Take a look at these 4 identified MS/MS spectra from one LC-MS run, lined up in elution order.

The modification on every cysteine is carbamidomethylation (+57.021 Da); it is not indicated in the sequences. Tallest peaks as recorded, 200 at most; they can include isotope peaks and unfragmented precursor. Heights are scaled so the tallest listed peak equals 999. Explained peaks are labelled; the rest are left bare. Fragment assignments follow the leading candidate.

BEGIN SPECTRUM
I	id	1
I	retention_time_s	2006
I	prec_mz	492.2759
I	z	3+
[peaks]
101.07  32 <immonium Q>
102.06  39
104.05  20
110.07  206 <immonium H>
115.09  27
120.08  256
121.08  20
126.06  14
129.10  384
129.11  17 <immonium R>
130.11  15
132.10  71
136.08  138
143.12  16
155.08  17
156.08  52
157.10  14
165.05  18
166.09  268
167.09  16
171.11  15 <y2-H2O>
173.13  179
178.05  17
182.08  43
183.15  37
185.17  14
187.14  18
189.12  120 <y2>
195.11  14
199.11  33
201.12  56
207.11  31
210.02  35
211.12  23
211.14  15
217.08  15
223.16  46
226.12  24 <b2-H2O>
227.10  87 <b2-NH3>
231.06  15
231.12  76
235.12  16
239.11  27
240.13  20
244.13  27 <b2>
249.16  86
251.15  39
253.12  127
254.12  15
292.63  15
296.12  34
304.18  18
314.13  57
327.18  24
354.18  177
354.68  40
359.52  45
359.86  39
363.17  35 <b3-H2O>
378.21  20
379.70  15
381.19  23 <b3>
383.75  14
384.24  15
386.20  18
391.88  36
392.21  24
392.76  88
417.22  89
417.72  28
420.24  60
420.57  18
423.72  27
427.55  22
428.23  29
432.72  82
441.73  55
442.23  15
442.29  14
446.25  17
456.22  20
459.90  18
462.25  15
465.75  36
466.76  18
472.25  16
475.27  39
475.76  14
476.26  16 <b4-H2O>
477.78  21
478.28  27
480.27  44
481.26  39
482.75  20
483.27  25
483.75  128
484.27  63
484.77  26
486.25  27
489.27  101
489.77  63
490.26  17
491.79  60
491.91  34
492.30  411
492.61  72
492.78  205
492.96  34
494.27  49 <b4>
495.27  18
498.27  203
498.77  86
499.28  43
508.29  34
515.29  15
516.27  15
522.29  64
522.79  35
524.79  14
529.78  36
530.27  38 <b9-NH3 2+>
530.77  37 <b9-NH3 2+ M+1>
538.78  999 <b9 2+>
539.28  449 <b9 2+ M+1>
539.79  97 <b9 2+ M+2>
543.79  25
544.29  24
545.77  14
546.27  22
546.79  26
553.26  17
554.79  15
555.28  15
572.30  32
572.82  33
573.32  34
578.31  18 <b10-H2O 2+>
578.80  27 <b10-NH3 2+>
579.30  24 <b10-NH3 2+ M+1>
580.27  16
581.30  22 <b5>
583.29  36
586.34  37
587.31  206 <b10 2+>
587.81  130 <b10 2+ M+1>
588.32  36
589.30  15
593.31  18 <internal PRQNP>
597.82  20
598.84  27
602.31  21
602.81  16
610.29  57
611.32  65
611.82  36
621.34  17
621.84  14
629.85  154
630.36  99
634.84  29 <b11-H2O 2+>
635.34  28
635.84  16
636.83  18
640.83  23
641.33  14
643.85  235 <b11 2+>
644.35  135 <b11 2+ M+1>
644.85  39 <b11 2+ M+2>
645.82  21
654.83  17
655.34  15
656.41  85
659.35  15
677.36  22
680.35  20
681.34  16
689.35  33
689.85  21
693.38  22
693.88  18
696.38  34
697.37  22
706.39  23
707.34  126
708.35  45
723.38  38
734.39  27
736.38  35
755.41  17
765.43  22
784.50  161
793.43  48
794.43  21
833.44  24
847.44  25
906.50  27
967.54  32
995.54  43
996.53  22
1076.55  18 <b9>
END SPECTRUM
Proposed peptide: DKHISPRQNPLVA (prob. 0.99)
Backbone bonds with an ion: 7 of 12; Species: Homo sapiens; Specificity: one end was not made by the enzyme; Residues the ladder does not order: D1-K2, P6-N9, V12-A13

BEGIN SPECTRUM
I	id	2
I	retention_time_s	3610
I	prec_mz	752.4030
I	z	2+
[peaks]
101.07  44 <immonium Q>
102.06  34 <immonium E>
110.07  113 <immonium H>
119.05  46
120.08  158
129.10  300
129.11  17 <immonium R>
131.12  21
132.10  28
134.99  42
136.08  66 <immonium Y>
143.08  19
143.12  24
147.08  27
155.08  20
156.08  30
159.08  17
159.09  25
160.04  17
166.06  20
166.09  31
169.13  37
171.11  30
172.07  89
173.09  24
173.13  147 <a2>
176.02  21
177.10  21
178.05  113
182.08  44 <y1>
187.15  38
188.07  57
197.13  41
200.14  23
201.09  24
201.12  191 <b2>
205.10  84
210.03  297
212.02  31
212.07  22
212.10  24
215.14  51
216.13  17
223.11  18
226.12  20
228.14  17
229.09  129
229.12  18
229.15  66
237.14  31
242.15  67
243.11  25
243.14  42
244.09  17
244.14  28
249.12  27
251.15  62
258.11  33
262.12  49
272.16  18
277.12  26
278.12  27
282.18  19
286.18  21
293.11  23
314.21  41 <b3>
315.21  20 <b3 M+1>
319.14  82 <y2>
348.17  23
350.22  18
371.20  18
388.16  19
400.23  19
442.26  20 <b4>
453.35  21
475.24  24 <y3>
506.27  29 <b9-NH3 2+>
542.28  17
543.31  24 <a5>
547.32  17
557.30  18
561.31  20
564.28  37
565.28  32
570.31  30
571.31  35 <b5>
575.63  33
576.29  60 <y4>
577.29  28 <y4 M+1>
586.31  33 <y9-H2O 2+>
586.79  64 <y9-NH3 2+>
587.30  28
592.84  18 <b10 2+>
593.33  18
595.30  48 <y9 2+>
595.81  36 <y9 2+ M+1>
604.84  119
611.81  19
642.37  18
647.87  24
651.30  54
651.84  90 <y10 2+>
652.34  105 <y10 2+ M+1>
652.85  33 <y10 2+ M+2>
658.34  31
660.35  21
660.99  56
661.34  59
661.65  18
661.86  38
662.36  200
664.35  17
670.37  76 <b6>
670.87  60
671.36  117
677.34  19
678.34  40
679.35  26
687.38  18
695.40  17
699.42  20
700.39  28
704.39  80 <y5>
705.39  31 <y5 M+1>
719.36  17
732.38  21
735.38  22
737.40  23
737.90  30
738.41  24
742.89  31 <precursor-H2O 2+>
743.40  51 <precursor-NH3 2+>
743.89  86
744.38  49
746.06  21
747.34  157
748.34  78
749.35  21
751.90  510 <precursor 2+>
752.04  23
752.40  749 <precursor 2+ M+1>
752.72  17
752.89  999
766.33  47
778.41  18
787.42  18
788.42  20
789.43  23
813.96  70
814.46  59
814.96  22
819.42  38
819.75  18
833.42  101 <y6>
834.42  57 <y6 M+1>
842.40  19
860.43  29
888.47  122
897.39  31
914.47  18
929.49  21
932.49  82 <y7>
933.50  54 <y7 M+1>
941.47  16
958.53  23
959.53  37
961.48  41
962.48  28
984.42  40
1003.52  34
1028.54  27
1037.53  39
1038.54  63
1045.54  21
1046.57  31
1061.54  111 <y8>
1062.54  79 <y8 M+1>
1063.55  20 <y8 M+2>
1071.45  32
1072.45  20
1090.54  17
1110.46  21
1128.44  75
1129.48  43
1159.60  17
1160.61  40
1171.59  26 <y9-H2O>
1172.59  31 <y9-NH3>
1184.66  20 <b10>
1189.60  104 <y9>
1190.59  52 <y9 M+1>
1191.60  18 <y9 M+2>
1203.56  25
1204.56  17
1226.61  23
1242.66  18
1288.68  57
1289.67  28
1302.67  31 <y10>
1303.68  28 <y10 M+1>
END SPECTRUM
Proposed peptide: SLLQEVEKTRHY isolated at M+1 (prob. 0.99)
Backbone bonds with an ion: 10 of 11; Species: Homo sapiens; Residues the ladder does not order: S1-L2

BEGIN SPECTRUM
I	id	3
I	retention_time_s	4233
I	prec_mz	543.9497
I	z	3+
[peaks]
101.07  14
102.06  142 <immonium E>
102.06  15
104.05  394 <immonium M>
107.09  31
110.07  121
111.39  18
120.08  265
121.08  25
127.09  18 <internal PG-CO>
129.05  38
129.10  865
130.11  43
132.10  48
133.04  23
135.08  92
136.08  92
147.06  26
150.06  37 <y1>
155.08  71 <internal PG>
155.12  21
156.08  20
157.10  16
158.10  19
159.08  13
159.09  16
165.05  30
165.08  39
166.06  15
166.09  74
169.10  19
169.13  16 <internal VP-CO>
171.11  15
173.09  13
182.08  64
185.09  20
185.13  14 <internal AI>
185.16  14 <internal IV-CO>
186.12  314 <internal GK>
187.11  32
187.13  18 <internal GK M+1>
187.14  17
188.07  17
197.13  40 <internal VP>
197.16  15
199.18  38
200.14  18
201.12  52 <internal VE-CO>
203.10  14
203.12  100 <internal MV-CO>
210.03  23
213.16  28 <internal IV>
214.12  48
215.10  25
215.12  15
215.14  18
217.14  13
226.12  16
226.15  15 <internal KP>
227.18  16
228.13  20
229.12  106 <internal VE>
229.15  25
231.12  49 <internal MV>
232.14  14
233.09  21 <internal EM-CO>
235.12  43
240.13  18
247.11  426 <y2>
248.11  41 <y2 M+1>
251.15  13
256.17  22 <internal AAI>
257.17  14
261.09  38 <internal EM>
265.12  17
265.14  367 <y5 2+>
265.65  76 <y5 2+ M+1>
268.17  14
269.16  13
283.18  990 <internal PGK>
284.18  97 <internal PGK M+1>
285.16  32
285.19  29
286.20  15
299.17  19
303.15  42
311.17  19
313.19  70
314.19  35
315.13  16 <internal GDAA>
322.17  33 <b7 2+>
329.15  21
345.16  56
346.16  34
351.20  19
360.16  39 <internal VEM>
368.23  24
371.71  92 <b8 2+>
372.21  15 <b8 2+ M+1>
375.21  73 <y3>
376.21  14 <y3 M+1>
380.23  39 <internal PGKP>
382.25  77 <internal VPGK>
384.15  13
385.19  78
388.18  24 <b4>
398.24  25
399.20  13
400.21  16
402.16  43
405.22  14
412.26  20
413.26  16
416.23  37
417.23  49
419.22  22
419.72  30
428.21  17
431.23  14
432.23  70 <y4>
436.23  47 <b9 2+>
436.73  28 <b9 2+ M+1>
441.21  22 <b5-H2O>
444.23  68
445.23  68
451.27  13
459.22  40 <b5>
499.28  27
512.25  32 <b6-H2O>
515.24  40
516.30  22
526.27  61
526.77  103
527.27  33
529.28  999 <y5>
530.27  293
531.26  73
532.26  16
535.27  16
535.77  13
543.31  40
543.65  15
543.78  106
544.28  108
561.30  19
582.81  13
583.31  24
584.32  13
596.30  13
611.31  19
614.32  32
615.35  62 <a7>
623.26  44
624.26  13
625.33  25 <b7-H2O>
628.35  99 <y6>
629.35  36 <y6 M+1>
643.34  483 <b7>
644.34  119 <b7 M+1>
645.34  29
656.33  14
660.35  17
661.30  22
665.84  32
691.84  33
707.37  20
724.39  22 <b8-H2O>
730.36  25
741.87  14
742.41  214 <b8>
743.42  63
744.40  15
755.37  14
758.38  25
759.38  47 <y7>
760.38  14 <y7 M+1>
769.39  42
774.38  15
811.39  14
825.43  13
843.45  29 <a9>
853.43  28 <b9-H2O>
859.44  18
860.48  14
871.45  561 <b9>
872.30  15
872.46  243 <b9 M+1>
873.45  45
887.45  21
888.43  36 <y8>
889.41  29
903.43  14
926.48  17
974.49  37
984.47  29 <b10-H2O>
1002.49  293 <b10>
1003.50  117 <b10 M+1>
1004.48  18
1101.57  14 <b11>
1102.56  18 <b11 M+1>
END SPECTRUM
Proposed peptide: KSGDAAIVEMVPGKPM (prob. 0.99)
Backbone bonds with an ion: 11 of 15; Species: Homo sapiens; Specificity: one end was not made by the enzyme; Residues the ladder does not order: K1-D4, A6-I7

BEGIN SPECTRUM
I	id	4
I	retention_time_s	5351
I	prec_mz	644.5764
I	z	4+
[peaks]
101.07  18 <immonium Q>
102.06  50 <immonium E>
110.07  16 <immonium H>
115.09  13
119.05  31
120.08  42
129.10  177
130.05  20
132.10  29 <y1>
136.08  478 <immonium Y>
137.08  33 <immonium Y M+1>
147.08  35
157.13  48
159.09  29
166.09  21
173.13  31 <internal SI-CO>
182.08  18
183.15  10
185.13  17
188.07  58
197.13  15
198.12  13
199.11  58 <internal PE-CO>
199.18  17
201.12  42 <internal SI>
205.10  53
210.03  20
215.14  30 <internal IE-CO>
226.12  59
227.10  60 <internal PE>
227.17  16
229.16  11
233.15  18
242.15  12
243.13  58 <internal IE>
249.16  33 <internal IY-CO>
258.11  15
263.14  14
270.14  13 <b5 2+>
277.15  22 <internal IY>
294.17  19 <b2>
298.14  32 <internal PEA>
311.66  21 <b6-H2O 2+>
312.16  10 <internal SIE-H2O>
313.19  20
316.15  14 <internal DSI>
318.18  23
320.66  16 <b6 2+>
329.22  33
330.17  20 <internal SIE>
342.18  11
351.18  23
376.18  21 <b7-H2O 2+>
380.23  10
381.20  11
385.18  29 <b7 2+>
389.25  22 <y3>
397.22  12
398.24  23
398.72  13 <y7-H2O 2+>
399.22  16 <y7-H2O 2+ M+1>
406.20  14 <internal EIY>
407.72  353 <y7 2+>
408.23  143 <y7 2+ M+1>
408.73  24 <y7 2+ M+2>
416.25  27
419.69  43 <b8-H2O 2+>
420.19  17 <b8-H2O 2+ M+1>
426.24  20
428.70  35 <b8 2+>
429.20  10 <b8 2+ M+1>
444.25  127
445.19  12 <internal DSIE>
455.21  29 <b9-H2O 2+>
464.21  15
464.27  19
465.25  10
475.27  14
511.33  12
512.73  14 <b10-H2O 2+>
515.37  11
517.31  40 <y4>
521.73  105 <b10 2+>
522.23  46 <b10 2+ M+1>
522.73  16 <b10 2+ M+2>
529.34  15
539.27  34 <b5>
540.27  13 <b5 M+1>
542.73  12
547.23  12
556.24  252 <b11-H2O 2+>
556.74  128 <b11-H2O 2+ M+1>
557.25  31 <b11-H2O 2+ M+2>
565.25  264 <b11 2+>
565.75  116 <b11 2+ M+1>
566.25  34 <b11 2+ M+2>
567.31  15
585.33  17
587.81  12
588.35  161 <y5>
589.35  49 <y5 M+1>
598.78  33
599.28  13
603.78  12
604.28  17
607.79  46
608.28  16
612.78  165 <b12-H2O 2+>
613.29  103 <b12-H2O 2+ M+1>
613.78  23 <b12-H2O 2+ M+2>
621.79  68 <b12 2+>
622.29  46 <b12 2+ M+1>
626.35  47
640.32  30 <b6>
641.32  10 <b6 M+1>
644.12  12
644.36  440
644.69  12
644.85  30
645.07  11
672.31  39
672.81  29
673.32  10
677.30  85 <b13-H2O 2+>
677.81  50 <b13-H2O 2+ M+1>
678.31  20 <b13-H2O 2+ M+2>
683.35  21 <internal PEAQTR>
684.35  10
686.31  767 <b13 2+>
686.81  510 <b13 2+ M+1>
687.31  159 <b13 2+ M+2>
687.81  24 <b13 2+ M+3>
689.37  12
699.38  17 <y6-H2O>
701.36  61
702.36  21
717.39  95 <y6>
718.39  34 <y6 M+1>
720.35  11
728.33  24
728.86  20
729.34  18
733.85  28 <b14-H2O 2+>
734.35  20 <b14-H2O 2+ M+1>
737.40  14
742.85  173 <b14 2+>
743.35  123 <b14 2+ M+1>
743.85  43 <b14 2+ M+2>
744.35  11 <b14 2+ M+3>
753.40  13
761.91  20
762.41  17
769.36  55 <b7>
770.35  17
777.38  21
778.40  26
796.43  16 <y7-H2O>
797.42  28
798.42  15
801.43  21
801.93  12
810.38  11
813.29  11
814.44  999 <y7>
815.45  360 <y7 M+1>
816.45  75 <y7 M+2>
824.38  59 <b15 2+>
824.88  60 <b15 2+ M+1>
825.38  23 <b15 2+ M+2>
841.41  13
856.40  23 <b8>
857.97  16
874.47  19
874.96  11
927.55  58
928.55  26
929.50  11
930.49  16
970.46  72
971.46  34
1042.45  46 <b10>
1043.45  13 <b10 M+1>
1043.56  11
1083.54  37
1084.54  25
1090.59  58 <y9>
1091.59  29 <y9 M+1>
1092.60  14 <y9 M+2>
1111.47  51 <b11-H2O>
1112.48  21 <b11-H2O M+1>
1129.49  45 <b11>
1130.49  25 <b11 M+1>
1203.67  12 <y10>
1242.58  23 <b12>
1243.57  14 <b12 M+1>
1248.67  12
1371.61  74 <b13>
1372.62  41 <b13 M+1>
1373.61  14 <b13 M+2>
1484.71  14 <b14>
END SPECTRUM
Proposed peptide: RHSSATESADSIEIYIPEAQTRL isolated at M+1 (prob. 0.99)
Backbone bonds with an ion: 17 of 22; Species: Homo sapiens; Residues the ladder does not order: R1-H2, S3-A5, A9-D10, T21-R22

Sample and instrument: The sample is from Homo sapiens. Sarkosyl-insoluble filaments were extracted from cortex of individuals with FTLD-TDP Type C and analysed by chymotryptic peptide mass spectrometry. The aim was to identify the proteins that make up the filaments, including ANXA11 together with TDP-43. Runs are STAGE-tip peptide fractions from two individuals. Sarkosyl-insoluble filaments, HFIP disassembly, urea, reduction/alkylation, chymotrypsin digestion, STAGE-tip fractionation (5-60% MeCN), nanoLC C18, Q Exactive Plus, DDA top15. Conditions of this sample: material: prefrontal cortex, sarkosyl-insoluble filament extract; clinical group: FTLD-TDP type C; extract: sarkosyl-insoluble, chymotrypsin digest; fraction: 3. The enzyme used for digestion was chymotrypsin. Mass spectrometer: Q Exactive Plus. Fragmentation method: HCD.